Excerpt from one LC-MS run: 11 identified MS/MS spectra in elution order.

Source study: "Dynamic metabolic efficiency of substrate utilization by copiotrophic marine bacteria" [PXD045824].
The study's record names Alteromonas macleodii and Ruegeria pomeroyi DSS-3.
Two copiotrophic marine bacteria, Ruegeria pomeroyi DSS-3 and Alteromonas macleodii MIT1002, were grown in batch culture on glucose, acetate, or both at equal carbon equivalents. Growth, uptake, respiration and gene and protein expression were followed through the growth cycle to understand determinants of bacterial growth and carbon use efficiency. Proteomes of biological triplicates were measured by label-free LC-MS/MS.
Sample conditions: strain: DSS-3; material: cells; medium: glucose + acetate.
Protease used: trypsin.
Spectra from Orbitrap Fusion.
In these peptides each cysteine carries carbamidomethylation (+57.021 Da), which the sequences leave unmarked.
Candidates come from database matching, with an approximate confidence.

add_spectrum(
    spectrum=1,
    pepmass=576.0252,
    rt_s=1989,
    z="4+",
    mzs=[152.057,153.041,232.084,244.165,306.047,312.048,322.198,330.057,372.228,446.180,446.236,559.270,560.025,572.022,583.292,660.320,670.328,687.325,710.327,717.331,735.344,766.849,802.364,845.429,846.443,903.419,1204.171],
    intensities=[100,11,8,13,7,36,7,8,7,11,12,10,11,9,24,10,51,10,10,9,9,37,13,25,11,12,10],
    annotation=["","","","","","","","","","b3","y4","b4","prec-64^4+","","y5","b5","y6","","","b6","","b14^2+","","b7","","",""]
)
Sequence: RCELTGKGPM[Oxidation]TGNNVSHANNK - fairly high
Molecular formula: C91H153N33O33S2
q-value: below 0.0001
Order not shown by the fragments: R1-E3, G8-N14, A18-K21

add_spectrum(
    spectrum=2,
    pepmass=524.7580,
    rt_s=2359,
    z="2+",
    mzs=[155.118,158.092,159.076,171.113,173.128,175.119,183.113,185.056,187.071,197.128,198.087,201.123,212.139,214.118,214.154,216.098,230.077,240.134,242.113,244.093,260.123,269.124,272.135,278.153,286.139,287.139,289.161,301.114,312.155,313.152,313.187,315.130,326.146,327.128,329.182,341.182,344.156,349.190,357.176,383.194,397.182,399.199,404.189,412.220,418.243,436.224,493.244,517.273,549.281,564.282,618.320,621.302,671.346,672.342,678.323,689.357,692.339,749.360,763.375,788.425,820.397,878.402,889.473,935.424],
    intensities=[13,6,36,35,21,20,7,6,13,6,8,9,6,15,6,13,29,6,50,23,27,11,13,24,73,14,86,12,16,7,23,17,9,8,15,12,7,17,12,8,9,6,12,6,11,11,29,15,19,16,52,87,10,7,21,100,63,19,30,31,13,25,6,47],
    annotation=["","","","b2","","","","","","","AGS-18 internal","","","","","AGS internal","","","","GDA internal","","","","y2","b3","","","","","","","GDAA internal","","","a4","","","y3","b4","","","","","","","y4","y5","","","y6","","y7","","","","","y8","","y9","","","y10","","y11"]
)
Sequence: LGDAAGAGSAMK - high
Molecular formula: C42H73N13O16S
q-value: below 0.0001
Order not shown by the fragments: M11-K12
Looks chimeric with: TGTVATIDNR [z=2] - 159.076 [b2]; 175.119 [y1]; 260.123 [b3]; 289.161 [y2]; 404.189 [y3]; 517.273 [y4]; 618.320 [y5]; 689.357 [y6]; 788.425 [y7]; 889.473 [y8]

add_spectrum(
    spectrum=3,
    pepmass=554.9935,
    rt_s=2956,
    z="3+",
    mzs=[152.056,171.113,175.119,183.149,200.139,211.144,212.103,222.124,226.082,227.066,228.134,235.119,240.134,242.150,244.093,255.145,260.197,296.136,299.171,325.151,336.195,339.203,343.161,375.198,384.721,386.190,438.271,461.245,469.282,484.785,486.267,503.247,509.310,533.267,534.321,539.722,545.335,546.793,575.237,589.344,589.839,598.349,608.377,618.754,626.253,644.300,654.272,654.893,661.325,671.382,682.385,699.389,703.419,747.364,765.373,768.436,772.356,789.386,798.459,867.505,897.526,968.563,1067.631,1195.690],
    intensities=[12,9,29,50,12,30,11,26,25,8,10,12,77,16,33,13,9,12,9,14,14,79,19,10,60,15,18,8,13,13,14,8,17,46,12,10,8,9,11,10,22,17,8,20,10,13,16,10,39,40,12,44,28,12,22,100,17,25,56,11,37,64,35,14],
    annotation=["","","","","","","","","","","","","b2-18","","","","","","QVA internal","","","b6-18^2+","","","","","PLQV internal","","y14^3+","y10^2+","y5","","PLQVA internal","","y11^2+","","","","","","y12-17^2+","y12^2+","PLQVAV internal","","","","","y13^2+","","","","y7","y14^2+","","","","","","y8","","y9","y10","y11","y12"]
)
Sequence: EKPLQVAVVGRPNAGK - high
Molecular formula: C73H127N23O21
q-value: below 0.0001
Order not shown by the fragments: E1-K2, G10-R11, P12-K16

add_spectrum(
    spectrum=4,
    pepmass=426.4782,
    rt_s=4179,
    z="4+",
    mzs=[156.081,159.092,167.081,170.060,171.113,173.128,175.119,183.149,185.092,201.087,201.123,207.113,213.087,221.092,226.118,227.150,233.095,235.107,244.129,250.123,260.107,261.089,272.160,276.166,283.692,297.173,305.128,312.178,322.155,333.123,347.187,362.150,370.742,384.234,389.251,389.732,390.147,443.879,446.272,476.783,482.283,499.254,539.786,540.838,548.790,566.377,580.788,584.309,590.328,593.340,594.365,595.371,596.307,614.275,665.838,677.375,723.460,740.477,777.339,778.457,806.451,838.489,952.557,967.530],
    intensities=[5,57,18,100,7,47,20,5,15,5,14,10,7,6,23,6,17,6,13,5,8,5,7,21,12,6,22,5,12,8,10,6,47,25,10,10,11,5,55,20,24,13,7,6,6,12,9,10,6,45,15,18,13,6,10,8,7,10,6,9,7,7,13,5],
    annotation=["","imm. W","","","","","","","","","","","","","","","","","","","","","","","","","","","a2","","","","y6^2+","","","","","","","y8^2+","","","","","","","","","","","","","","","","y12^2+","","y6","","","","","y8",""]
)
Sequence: WYGTDKPDLRNPIK - fairly high
Molecular formula: C78H119N21O22
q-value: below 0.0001
Order not shown by the fragments: W1-Y2, G3-K6, P7-D8, L9-K14
Looks chimeric with: TVAVYAEEDKLGLHR [z=4] - 175.119 [y1]; 201.123 [b2]; 272.160 [b3]; 312.178 [y2]; 482.283 [y4]; 595.371 [y5]; 723.460 [y6]; 838.489 [y7]; 967.530 [y8]

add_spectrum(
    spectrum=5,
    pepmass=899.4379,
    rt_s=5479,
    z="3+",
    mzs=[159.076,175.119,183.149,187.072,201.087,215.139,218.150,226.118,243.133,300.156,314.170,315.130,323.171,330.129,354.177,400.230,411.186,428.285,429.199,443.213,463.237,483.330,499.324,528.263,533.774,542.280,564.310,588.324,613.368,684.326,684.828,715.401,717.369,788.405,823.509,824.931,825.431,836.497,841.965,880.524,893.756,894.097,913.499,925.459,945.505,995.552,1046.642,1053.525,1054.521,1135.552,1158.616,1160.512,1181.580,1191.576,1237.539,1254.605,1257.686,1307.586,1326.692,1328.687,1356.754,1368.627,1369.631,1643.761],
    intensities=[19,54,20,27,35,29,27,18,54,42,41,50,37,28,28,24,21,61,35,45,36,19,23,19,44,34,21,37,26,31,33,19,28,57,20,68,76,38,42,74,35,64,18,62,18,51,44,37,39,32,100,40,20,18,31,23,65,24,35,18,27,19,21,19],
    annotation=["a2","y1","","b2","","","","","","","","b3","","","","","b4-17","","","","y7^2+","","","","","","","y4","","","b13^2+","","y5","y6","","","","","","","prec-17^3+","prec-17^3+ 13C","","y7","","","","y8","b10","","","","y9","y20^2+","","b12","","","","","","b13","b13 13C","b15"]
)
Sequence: DAQLANDRVAAENFQQHAEHYLR - high
Molecular formula: C115H174N38O38
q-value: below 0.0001
Order not shown by the fragments: D1-A2, L4-A10, A11-E12, H20-L22

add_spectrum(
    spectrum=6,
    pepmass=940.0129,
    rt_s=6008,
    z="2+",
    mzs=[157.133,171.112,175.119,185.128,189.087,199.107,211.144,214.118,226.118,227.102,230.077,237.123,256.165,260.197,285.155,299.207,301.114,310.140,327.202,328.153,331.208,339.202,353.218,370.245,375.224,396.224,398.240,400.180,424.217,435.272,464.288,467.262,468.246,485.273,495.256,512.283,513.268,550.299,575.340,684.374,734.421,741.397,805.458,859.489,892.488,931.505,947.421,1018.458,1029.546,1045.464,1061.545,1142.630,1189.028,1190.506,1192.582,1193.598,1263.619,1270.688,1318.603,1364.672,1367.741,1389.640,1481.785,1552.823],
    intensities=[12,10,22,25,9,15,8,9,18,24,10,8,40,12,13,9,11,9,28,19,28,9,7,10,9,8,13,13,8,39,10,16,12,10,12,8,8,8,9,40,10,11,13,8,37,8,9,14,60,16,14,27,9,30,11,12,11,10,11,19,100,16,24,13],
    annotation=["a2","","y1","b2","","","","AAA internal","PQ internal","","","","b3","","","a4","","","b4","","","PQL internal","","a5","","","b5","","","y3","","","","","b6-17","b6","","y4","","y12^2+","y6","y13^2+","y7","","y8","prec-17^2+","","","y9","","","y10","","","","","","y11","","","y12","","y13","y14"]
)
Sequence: ALAAANPQLHSAALDFLR - high
Molecular formula: C84H135N25O24
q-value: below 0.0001
Order not shown by the fragments: A1-L2, A13-L14, F16-L17
Looks chimeric with: VADNITAMSDGNLTVDLK [z=2] - 171.112 [b2]; 260.197 [y2]; 375.224 [y3]; 400.180 [b4]; 513.268 [b5]; 575.340 [y5]; 859.489 [y8]; 1061.545 [y10]; 1192.582 [y11]; 1263.619 [y12]; 1364.672 [y13]

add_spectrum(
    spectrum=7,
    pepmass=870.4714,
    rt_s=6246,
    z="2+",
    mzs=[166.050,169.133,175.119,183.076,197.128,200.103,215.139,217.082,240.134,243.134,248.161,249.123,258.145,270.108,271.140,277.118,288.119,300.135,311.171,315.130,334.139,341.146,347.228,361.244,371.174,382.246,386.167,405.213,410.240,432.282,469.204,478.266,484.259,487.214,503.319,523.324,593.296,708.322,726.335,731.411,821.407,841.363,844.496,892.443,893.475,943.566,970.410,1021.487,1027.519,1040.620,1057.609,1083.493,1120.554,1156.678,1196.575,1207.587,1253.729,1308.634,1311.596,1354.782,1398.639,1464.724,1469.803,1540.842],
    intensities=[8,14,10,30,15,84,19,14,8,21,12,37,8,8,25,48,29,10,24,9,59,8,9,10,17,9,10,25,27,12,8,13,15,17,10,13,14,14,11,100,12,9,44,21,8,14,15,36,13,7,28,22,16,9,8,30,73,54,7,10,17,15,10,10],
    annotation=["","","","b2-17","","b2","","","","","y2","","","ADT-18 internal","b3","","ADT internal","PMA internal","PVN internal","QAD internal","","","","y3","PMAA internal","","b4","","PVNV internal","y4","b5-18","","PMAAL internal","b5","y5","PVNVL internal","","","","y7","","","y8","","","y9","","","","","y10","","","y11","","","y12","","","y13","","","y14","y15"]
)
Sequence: AQADTPVNVLPMAALTK - high
Molecular formula: C76H130N20O24S
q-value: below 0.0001
Order not shown by the fragments: A1-Q2, P11-M12, T16-K17
Looks chimeric with: FEGVTSVEALDDMTVK [z=2] - 277.118 [b2]; 334.139 [b3]; 347.228 [y3]; 478.266 [y4]; 593.296 [y5]; 708.322 [y6]; 821.407 [y7]; 892.443 [y8]; 1021.487 [y9]; 1120.554 [y10]; 1207.587 [y11]; 1308.634 [y12]; 1464.724 [y14]

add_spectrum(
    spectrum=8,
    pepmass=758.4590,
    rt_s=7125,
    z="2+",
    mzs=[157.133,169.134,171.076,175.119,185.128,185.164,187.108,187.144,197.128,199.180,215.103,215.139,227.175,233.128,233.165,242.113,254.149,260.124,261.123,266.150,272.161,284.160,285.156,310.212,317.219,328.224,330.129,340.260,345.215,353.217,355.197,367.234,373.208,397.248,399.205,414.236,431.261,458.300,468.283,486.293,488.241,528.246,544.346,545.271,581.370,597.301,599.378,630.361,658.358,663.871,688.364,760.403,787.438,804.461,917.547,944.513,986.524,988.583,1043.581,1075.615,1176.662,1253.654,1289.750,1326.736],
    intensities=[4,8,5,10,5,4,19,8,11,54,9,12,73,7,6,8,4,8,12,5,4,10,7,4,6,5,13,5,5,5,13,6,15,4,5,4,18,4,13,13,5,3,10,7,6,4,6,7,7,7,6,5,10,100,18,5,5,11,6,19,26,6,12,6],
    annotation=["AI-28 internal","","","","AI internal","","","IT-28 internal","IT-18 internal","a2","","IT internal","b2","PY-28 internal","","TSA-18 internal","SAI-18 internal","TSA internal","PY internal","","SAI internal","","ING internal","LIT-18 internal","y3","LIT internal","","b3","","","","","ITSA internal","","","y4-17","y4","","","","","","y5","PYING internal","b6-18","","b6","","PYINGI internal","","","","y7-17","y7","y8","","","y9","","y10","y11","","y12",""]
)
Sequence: ILITSAIPYINGIK - high
Molecular formula: C72H122N16O19
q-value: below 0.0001
Order not shown by the fragments: P8-Y9, G12-K14

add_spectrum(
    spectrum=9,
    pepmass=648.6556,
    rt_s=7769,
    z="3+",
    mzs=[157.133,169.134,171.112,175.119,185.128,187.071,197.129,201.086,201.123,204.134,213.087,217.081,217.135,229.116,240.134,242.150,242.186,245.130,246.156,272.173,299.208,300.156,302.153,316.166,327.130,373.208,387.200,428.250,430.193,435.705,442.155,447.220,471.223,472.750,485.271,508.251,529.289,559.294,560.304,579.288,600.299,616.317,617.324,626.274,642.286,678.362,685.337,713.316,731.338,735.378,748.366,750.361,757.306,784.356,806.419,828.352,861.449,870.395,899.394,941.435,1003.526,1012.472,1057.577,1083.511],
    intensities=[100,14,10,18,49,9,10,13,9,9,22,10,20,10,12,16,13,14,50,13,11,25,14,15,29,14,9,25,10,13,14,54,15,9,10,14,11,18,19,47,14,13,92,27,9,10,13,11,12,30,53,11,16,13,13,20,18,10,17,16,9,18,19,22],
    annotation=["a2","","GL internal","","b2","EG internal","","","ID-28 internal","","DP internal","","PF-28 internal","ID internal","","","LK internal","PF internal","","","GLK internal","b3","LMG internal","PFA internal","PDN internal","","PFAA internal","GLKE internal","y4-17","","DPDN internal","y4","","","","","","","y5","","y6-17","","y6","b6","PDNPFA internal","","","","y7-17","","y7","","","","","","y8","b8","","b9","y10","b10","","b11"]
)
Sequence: AIDPDNPFAAALMGLKEGN - high
Molecular formula: C85H134N22O28S
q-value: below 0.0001
Order not shown by the fragments: A1-I2, P4-N6, P7-F8, K16-N19
Looks chimeric with: LQFDMSAETDAGVAFDAR [z=3] - 175.119 [y1]; 242.150 [b2]; 246.156 [y2]; 508.251 [y4]; 579.288 [y5]; 735.378 [y7]; 806.419 [y8]

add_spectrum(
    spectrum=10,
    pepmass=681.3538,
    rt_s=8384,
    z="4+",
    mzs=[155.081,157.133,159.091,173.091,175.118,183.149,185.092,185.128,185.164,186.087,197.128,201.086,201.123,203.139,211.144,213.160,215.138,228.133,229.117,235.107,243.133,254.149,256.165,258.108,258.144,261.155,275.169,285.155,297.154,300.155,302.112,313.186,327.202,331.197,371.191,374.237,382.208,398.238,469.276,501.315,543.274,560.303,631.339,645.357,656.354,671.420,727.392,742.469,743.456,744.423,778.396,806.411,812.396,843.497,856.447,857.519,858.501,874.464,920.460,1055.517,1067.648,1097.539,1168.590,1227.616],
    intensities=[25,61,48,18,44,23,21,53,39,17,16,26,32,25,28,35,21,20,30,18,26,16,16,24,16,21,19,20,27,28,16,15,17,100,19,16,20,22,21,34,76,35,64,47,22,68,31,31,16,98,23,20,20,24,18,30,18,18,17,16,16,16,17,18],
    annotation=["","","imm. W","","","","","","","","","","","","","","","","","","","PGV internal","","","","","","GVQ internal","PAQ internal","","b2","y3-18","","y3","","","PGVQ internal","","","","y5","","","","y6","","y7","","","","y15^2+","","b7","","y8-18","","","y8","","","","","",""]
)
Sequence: WDIPAQTLELPGVQGGWFALPDPSK - fairly high
Molecular formula: C128H188N30O36
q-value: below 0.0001
Order not shown by the fragments: W1-D2, I3-T7, L8-L10, P11-W17, P21-D22, P23-K25

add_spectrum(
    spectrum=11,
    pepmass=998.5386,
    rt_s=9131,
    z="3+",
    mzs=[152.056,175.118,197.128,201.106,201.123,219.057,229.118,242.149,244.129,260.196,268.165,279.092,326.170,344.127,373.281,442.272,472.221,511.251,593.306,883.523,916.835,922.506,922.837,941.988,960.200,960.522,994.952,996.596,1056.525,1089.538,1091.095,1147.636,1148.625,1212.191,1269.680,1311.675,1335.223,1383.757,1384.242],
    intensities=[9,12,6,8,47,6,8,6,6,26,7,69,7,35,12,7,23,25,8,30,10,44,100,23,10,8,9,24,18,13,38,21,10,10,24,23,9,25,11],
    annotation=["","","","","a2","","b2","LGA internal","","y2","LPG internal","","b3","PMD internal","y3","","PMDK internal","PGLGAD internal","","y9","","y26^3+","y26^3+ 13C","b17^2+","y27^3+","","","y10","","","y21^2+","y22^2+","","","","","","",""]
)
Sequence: DLPMDKLEAMIRPATLSDLPGLGADILK - fairly high
Molecular formula: C132H225N33O41S2
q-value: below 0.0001
Order not shown by the fragments: M4-K6, E8-S17, P20-D25, L27-K28